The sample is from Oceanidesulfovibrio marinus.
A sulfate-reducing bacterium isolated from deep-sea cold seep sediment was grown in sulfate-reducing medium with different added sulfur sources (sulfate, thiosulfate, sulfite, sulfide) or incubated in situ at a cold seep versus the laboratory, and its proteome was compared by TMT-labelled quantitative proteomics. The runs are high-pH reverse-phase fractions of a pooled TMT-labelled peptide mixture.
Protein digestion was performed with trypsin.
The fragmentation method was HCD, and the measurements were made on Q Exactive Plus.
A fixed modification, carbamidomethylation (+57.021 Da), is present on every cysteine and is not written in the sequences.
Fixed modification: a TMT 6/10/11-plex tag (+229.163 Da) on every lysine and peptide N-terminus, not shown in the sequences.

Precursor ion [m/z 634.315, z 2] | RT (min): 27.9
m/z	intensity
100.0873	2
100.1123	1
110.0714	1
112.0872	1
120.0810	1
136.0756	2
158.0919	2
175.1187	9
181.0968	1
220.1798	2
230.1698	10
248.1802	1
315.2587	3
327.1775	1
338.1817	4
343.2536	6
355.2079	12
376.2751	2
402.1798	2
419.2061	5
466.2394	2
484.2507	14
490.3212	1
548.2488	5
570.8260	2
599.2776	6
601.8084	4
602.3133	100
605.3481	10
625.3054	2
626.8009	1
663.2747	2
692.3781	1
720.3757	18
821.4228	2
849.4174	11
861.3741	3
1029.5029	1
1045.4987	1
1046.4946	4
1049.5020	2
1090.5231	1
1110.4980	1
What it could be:
  LFDDEPM[Oxidation]R (prob. 99%)
Modified residues: oxidation on M7
Calculated mass: 1266.6117 Da
Backbone bonds with an ion: 6 of 7
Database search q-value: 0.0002
Measured neutral mass: 1266.615 Da
Fragment ions: 112.0872 is imm. R-NH3 | 120.0810 is imm. F | 158.0919 is y1-NH3 | 175.1187 is y1 | 230.1698 is whole tag | 315.2587 is a1 | 343.2536 is b1 | 355.2079 is y3-CH4SO | 402.1798 is y3-NH3 | 419.2061 is y3 | 484.2507 is y4-CH4SO | 490.3212 is b2 | 548.2488 is y4 | 599.2776 is y5-CH4SO | 602.3133 is prec-CH4SO²⁺ | 605.3481 is b3 | 625.3054 is prec-H2O²⁺ | 663.2747 is y5 | 692.3781 is a4 | 720.3757 is b4 | 821.4228 is a5 | 849.4174 is b5 | 861.3741 is y7-CH4SO | 1029.5029 is b7-CH4SO